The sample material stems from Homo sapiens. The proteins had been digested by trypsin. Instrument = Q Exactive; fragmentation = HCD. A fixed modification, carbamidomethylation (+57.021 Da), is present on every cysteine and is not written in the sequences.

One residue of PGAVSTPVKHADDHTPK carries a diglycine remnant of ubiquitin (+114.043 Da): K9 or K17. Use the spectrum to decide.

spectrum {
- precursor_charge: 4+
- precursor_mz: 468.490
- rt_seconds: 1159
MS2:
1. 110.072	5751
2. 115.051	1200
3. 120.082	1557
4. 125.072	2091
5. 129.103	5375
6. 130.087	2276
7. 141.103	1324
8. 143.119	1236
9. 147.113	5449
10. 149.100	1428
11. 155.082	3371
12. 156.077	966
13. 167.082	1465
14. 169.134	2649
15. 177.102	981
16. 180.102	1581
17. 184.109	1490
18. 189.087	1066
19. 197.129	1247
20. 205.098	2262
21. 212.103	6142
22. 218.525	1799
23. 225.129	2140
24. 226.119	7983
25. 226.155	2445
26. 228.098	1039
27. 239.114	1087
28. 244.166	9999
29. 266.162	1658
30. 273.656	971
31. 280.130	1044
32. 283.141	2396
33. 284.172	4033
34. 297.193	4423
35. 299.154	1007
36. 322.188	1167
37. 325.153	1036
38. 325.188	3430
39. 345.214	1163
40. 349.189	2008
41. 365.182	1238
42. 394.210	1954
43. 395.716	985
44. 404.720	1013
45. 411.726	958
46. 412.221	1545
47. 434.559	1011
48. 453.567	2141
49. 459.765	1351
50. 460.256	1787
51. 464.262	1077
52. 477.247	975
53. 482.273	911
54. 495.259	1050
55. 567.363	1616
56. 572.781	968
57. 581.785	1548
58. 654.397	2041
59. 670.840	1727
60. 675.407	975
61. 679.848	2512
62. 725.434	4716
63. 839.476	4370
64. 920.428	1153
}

ion(s): y(1) at 147.113, y(2) at 244.166 and y(3) at 345.214 | fits: K9 | does not fit: K17. Localized to K9: PGAVSTPVK(+114.04)HADDHTPK.

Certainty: near certain
What each peak is:
ion	m/z
y(1)	147.11
y(2)	244.17
y(3)	345.21
y(4)	482.27
y(5)++	299.15
y(8)	920.43
y(9)++	581.79
y(11)++	679.85
y(11)+++	453.57
b(2)	155.08
b(3)	226.12
b(4)	325.19
b(5)	412.22
y(1)-H2O	129.10
y(1)-NH3	130.09
y(2)-H2O	226.16
y(4)-H2O	464.26
y(9)-H2O++	572.78
y(11)-H2O++	670.84
b(5)-H2O	394.21
b(6)-H2O	495.26
a(4)	297.19
int PV-CO	169.13
int ST	189.09
int PV	197.13
int HT	239.11
immonium H	110.07